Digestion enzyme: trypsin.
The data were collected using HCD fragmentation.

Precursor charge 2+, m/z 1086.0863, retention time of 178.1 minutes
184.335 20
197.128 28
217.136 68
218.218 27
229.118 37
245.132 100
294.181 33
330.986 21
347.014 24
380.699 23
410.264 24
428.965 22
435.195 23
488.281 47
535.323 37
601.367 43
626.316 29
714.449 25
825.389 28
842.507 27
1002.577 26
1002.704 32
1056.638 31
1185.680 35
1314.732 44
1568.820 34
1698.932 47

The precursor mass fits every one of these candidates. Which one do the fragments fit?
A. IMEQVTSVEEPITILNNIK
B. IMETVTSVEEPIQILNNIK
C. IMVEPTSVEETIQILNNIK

C, namely IMVEPTSVEETIQILNNIK.

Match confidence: 0.99
Fragment annotation:
217.136 → a2
229.118 → internal-VE
245.132 → b2
488.281 → y4
601.367 → y5
714.449 → y6
842.507 → y7
1056.638 → y9
1185.680 → y10
1314.732 → y11
1698.932 → y15